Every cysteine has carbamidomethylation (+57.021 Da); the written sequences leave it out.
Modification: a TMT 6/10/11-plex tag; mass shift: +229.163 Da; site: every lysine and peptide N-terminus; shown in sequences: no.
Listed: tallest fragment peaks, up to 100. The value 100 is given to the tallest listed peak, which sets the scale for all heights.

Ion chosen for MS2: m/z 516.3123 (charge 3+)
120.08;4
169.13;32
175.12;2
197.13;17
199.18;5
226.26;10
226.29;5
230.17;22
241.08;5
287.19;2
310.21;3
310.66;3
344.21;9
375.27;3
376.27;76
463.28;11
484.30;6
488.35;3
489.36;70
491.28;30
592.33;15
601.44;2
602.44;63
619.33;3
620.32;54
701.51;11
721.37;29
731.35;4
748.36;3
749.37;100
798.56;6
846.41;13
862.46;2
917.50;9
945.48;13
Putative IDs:
1. GGFEEPVLLK - 99%
Modifications: only the fixed ones
Molecular formula: C67[13C]8H121N13[15N]2O19
Calculated mass: 1545.9172 Da
Mass error: -1.4 ppm
Explained intensity: 91%
Bonds covered: 9 of 9
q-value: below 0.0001
Protein match: Deoxynucleoside triphosphate triphosphohydrolase SAMHD1 (SAMHD1, Q9Y3Z3)
Protein positions: 57-66
Protein's organism: Homo sapiens
Precursor neutral mass: 1545.915 Da
Stretches of unproven order: none
Fragment assignments:
| m/z | ion |
|---|---|
| 749.37 | b5 |
| 376.27 | y1 |
| 489.36 | y2 |
| 602.44 | y3 |
| 620.32 | b4 |
| 169.13 | PV-CO internal |
| 491.28 | b3 |
| 721.37 | a5 |
| 230.17 | intact tag |
| 197.13 | PV internal |
| 592.33 | a4 |
| 846.41 | b6 |
| 945.48 | b7 |
| 463.28 | a3 |
| 701.51 | y4 |
| 344.21 | b2 |
| 798.56 | y5 |
| 731.35 | b5-H2O |
| 120.08 | immonium F |
| 310.21 | PVL internal |
| 287.19 | b1 |

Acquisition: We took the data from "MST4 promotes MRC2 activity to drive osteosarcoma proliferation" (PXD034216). Sample source (organism): Homo sapiens. Experimental condition: strain: SaOS-2; material: osteosarcoma cells; tmt mix: MST4 overexpression and empty vector control, three replicates each. Enzyme used for proteolysis: trypsin. Spectra were acquired by HCD fragmentation; the instrument was Orbitrap Fusion.